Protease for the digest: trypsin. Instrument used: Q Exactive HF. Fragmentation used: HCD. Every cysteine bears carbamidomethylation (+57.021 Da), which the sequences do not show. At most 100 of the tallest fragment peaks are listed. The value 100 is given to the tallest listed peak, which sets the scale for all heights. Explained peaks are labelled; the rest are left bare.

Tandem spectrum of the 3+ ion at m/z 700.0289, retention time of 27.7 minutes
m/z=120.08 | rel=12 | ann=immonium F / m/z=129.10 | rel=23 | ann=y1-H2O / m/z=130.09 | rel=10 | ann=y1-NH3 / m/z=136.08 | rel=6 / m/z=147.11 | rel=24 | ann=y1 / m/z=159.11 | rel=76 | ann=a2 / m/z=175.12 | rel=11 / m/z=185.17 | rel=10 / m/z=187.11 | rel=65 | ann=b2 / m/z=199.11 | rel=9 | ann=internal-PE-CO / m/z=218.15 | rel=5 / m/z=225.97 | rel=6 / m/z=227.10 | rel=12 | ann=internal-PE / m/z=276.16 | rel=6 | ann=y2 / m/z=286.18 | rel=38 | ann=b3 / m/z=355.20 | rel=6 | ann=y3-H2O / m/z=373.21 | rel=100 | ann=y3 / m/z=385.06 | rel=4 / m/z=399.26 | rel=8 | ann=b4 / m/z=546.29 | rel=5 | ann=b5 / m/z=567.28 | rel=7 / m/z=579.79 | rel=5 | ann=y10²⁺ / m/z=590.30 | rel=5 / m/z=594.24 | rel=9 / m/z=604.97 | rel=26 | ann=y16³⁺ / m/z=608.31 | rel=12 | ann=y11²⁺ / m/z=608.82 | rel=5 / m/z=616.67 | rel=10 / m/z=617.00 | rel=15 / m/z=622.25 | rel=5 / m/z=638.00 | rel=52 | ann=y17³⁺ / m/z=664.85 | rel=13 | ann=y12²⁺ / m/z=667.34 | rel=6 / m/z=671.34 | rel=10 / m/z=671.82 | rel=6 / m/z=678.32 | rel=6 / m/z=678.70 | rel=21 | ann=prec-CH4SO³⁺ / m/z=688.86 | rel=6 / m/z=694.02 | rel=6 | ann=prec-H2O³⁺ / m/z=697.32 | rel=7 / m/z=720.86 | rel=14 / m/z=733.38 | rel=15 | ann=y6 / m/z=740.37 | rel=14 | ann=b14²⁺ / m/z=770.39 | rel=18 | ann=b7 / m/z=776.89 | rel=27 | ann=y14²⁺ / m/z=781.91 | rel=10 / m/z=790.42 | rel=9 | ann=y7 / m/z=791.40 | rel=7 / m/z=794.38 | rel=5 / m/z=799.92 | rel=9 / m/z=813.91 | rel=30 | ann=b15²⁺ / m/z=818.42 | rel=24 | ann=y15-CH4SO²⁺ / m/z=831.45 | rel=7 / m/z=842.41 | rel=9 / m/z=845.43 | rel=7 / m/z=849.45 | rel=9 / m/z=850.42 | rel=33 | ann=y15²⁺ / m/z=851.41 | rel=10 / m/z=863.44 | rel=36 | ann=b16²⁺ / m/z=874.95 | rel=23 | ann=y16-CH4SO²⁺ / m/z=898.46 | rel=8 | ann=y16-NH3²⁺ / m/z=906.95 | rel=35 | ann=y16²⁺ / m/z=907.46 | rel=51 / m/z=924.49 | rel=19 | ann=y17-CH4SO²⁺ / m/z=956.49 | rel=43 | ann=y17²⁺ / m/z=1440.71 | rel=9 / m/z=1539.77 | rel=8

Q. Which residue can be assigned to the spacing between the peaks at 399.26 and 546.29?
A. The match is methionine (M) with oxidation: gap 147.03, residue mass 147.04.

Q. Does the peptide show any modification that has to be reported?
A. Yep: oxidation on M5.

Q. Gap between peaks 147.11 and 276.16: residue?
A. A difference of 129.05 is observed; it matches glutamate (E), residue mass 129.04.

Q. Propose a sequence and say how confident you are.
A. SVVLM(ox)SHLGRPDGNFVPEK
Assignment confidence: 0.99
Other contenders: nothing close